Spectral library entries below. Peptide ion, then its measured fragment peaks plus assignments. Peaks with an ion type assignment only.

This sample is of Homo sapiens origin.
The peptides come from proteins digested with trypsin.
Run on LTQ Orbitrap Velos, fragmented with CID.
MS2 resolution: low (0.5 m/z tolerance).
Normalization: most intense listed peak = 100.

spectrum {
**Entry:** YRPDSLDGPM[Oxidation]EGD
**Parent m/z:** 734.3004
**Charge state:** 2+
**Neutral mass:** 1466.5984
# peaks
> 302.17=13% b2-H2O
> 303.12=33% b2-NH3
> 320.12=22% y3 or b2
> 532.17=13% b4
> 546.29=7% y5-H2O
> 564.20=25% y5
> 574.83=17% b10^2+
> 603.16=11% y6-H2O
> 619.18=24% b5
> 621.18=54% y6
> 622.29=14% y6 13C
> 639.36=60% b11^2+
> 667.82=44% b12^2+
> 704.28=8% a6
> 725.44=74% parent-H2O^2+
> 847.40=100% b7
> 848.39=35% b7 13C
> 904.46=26% b8
> 905.52=12% b8 13C
> 936.48=12% y9
> 1148.48=90% y11
> 1149.51=34% y11 13C
}
Reliability: very likely, 90%
Other contenders: YRPDSLDGP[Oxidation]MEGD [long shot, 10%]

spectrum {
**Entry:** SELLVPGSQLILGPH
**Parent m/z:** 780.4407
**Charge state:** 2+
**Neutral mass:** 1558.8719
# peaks
> 310.35=2% y3
> 312.35=4% b3-H2O
> 330.19=8% b3
> 423.43=2% y4
> 425.42=5% b4-H2O
> 443.24=13% b4
> 444.39=2% b4 13C
> 509.90=3% y10^2+
> 514.37=6% a5
> 524.55=10% b5-H2O
> 536.26=2% y5
> 542.37=28% b5
> 543.49=9% b5 13C
> 672.71=3% y13^2+
> 1018.66=100% y10
> 1019.67=60% y10 13C
> 1117.82=8% y11
> 1118.90=2% y11 13C
> 1137.69=6% b11
}
Reliability: near certain, 99%

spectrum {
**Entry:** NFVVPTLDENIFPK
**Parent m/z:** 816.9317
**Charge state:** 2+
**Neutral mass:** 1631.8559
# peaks
> 234.23=3% a2
> 262.12=5% b2
> 333.23=4% a3
> 343.23=5% b3-H2O
> 361.15=30% b3
> 362.18=6% b3 13C
> 391.37=4% y3
> 460.25=13% b4
> 461.38=2% b4 13C
> 587.65=11% y10^2+
> 636.96=8% y11^2+
> 686.62=3% y12^2+
> 862.36=7% y7
> 863.45=2% y7 13C
> 1173.66=100% y10
> 1174.67=53% y10 13C
> 1242.72=6% b11
> 1243.66=2% b11 13C
> 1272.75=21% y11
}
Reliability: near certain, 99%